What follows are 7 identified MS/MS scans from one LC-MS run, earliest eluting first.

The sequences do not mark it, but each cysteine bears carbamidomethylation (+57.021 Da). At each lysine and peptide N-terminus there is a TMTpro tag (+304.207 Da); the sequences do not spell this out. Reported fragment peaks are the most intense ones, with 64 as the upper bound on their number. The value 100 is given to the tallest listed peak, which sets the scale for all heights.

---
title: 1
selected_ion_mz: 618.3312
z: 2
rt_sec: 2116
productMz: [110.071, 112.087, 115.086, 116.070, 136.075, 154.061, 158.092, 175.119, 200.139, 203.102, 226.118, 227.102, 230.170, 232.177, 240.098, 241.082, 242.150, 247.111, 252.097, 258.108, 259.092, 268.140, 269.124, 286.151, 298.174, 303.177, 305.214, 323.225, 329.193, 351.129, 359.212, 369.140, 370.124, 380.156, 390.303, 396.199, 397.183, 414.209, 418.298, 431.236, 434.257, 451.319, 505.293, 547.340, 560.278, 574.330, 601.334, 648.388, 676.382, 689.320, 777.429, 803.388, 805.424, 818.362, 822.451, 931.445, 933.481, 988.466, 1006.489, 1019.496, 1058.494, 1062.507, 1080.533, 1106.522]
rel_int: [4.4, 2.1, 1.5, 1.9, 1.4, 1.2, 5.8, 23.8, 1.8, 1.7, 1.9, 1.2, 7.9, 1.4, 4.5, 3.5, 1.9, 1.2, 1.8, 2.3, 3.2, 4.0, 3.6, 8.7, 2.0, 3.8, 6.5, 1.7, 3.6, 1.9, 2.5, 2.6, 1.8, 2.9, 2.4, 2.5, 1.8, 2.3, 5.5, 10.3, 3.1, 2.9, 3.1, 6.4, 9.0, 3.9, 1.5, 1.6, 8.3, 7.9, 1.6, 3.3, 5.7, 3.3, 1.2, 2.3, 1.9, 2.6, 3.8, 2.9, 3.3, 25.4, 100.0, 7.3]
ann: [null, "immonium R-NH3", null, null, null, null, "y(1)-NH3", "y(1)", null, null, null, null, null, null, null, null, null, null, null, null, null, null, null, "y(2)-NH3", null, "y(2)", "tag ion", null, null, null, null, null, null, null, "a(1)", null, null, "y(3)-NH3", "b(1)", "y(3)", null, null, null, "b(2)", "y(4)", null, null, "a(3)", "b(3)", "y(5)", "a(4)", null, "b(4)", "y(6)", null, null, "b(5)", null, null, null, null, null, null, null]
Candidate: LEEEQQR (very high, 99%)
PTMs: only the fixed ones
Intensity explained: 33%
Precursor neutral mass: 1234.648 Da

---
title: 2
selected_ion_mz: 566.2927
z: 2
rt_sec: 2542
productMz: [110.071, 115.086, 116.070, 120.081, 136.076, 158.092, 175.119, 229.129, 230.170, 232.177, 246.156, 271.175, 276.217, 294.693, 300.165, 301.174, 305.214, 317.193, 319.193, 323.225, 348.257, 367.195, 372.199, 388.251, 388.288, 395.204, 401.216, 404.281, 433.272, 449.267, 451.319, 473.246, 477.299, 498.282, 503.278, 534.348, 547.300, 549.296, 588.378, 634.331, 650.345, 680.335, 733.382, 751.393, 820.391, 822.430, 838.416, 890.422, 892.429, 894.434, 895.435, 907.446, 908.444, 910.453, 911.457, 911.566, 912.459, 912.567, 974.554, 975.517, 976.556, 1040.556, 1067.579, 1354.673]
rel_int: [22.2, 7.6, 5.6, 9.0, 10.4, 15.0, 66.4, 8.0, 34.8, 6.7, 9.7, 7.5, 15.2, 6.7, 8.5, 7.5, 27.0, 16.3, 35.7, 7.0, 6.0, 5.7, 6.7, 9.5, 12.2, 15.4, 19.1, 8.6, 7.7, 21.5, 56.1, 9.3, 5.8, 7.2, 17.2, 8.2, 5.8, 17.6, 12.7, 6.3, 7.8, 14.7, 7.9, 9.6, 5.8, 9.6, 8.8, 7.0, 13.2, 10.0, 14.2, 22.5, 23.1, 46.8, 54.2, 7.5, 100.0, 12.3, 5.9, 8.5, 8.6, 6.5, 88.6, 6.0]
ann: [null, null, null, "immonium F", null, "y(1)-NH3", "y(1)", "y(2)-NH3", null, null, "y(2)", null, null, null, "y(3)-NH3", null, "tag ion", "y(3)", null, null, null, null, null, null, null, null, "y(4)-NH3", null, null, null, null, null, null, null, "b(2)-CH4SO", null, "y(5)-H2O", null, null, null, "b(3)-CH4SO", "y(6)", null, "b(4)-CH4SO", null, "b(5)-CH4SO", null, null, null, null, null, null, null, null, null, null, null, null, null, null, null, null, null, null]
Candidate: M[Oxidation]DFTAAR (very high, 98%)
PTMs: oxidation on M1
Intensity explained: 22%
Precursor neutral mass: 1130.571 Da

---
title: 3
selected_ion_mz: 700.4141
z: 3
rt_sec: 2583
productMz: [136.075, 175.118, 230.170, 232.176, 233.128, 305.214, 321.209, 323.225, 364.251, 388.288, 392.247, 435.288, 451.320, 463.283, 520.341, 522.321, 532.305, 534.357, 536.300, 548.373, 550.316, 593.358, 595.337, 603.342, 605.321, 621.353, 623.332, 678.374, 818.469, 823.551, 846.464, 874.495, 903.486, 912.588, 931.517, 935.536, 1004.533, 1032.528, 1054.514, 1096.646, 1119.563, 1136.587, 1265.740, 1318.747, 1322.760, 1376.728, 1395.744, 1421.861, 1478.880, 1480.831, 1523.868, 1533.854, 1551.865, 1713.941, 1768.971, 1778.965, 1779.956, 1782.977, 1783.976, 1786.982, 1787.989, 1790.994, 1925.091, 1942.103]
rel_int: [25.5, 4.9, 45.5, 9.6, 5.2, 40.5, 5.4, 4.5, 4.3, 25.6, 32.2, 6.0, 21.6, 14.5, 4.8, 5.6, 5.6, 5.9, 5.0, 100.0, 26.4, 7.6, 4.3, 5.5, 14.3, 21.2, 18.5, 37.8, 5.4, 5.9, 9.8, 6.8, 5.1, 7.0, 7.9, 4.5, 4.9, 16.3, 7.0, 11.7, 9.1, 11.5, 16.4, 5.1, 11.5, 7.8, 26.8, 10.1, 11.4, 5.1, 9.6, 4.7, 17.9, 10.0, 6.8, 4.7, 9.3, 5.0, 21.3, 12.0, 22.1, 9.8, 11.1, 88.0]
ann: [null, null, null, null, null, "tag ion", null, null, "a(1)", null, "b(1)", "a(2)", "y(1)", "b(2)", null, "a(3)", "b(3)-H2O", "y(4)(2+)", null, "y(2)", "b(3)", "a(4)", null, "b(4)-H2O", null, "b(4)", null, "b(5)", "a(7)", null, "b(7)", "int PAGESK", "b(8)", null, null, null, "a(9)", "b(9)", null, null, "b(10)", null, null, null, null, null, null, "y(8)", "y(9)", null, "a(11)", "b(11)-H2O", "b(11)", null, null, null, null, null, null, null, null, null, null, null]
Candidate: SASAGPAGESKPK (very high, 99%)
PTMs: only the fixed ones
Intensity explained: 47%
Precursor neutral mass: 2098.220 Da

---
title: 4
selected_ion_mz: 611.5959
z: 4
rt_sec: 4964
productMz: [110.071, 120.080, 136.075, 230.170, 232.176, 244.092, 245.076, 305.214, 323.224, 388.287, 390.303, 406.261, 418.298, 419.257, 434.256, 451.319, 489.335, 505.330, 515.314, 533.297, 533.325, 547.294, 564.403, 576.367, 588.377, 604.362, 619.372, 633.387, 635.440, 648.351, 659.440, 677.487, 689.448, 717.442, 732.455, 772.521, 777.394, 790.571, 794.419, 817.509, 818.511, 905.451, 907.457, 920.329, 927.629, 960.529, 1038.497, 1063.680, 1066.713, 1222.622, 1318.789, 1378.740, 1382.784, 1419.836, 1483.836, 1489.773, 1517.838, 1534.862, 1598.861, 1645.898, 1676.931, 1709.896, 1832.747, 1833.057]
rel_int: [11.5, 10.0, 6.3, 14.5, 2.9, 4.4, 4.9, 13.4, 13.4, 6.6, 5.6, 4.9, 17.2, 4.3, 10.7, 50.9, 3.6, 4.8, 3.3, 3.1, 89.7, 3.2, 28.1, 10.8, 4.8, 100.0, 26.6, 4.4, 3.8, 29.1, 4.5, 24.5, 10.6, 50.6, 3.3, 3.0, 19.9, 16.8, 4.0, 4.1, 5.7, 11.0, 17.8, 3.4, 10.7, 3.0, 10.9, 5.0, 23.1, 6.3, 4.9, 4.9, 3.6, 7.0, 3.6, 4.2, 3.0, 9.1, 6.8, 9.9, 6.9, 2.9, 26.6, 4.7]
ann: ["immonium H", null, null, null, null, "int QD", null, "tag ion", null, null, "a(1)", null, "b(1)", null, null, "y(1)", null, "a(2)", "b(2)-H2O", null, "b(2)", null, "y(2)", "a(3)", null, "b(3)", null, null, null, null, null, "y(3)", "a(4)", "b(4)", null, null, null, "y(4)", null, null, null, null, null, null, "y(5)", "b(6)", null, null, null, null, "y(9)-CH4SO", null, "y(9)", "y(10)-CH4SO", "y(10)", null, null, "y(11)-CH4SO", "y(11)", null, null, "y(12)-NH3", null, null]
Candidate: LDALQDTGM[Oxidation]NHHLLLK (very high, 99%)
PTMs: oxidation on M9
Intensity explained: 59%
Precursor neutral mass: 2442.354 Da

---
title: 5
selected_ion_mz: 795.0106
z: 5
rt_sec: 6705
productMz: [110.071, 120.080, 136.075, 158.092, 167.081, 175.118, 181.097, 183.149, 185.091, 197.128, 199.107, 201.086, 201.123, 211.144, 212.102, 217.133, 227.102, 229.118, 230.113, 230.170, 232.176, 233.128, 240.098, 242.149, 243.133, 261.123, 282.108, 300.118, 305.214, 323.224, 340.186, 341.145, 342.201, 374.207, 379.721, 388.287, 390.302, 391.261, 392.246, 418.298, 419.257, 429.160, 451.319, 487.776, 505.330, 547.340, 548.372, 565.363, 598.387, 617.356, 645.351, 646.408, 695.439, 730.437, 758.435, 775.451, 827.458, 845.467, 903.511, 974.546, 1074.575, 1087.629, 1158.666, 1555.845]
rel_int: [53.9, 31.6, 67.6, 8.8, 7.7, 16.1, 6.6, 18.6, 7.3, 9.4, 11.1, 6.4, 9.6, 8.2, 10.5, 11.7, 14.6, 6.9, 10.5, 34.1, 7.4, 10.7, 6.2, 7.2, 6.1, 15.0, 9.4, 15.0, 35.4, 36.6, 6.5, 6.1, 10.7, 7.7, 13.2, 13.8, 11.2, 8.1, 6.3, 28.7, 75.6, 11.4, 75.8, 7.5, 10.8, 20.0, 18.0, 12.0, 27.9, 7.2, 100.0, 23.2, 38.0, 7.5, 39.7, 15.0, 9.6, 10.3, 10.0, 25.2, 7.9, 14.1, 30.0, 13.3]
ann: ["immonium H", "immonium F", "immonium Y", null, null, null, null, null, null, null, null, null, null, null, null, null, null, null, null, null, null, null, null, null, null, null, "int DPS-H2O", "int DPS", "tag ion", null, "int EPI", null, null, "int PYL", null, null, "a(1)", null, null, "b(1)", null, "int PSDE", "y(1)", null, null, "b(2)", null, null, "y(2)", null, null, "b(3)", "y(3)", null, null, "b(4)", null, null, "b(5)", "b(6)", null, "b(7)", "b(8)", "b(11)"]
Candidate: IEVEQALAHPYLEQYYDPSDEPIAEAPFK (high, 90%)
PTMs: only the fixed ones
Intensity explained: 47%
Precursor neutral mass: 3970.017 Da

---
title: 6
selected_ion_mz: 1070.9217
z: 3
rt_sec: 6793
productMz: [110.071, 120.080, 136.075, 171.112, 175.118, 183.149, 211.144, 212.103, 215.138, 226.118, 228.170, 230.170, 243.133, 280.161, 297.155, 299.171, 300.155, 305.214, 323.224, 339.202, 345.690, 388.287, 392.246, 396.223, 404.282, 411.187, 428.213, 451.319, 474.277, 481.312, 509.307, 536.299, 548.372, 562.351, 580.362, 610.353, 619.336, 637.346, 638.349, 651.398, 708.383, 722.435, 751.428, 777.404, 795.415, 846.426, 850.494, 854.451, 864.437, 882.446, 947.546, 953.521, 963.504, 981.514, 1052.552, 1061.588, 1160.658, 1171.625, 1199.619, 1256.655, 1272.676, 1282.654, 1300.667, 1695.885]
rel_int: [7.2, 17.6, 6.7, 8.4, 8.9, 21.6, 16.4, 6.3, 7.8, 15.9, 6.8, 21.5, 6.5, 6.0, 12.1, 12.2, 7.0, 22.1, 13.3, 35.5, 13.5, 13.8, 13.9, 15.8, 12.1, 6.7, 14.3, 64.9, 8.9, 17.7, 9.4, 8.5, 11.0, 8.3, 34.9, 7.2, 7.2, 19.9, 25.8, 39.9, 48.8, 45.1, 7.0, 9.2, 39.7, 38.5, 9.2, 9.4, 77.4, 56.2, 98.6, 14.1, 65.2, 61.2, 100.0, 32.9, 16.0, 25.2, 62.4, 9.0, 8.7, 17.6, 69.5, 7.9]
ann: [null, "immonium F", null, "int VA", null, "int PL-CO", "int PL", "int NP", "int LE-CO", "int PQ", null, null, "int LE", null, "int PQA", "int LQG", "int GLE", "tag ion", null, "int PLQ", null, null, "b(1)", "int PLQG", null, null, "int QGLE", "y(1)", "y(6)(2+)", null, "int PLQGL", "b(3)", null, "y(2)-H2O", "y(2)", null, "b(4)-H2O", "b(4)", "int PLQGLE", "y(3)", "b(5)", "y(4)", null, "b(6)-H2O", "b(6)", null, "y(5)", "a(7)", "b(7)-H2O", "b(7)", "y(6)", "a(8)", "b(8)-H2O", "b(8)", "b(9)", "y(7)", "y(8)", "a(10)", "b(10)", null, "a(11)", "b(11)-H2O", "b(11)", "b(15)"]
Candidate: SSGTASSVAFTPLQGLEIVNPQAAEK (very high, 99%)
PTMs: only the fixed ones
Intensity explained: 87%
Precursor neutral mass: 3209.743 Da

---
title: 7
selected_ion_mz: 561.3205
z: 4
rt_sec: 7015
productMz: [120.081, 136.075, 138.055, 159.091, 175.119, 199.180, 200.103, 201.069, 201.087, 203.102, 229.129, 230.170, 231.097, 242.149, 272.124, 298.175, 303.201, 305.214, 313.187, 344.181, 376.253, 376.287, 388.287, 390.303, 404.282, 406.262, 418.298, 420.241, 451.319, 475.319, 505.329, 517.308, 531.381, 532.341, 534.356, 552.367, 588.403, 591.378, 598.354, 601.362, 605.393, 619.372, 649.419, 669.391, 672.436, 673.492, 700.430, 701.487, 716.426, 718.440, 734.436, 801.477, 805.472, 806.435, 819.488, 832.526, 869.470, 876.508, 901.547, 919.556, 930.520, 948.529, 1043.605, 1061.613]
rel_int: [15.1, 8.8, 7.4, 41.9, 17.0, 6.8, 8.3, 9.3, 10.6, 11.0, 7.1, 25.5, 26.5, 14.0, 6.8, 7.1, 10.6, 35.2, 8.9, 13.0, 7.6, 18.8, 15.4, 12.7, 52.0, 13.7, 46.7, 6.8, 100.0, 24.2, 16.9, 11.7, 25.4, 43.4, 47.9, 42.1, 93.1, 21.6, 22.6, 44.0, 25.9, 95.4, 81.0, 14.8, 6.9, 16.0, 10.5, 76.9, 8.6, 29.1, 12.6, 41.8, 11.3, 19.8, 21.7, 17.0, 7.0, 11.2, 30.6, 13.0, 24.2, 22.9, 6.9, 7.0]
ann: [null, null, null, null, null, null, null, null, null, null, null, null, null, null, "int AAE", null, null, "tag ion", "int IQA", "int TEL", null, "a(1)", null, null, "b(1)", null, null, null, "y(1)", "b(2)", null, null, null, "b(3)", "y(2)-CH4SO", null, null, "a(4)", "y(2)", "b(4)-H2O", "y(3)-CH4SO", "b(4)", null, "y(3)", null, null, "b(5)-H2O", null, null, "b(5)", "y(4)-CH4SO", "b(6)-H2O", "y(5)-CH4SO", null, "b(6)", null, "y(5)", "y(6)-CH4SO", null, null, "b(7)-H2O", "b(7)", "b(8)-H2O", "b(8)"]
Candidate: VAGSVTELIQAAEAM[Oxidation]K (very high, 99%)
PTMs: oxidation on M15
Intensity explained: 50%
Precursor neutral mass: 2241.253 Da

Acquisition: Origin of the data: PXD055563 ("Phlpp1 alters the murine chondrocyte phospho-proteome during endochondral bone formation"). Sample: Mus musculus. Recorded for this sample: material: chondrocytes; extract: total protein (unenriched); fraction: 09. Proteolysis: trypsin. The experiment used Orbitrap Fusion Lumos as its mass spectrometer.